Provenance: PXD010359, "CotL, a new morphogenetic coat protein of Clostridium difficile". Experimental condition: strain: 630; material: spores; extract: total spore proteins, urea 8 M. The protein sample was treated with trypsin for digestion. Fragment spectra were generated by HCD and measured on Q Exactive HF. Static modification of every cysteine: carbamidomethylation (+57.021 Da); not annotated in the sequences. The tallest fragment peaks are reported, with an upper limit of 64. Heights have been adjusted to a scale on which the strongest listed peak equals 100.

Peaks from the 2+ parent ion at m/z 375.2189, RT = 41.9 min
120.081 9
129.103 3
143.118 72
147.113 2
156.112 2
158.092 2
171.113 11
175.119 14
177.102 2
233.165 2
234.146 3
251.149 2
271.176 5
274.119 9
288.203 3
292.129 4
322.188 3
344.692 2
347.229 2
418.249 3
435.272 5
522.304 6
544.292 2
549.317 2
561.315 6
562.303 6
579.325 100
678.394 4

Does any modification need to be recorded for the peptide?
None.

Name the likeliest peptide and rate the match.
- AVGSFLR (almost certain, 99%)

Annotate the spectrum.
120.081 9 F immonium
129.103 3 ?
143.118 72 a2
147.113 2 ?
156.112 2 ?
158.092 2 y1-17
171.113 11 b2
175.119 14 y1
177.102 2 ?
233.165 2 ?
234.146 3 ?
251.149 2 ?
271.176 5 y2-17
274.119 9 internal GSF-18
288.203 3 y2
292.129 4 internal GSF
322.188 3 ?
344.692 2 ?
347.229 2 ?
418.249 3 y3-17
435.272 5 y3
522.304 6 y4
544.292 2 ?
549.317 2 ?
561.315 6 y5-18
562.303 6 y5-17
579.325 100 y5
678.394 4 y6

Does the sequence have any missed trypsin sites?
None present.